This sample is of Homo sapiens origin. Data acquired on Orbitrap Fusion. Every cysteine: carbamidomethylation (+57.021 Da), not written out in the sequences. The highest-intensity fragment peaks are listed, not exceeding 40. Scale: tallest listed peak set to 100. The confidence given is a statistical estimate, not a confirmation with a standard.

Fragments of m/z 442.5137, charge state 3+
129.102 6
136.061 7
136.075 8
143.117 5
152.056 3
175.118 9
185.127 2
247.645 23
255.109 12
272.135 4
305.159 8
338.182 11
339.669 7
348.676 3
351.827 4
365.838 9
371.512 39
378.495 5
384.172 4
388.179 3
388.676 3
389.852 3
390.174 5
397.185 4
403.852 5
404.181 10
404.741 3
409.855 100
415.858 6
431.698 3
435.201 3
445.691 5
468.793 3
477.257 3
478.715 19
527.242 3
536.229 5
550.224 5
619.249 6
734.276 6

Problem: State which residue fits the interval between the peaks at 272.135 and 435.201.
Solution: The gap comes to 163.066. The residue that fits is tyrosine (Y), residue mass 163.063.

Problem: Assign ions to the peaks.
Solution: {"175.12": "y1+", "338.18": "y2+", "247.65": "y3++", "305.16": "y4++", "272.14": "b2+", "435.20": "b3+", "550.22": "b4+", "477.26": "y3-NH3+", "339.67": "y5-H3PO4++", "397.19": "y6-H3PO4++", "478.72": "y7-H3PO4++", "255.11": "b2-NH3+", "619.25": "b5-H3PO4+", "734.28": "b6-H3PO4+", "445.69": "b7-H3PO4++", "409.86": "prec-H3PO4+++", "136.08": "imm Y"}

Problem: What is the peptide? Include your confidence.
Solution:
1. DRYDS[Phospho]DRYR (prob. 0.99)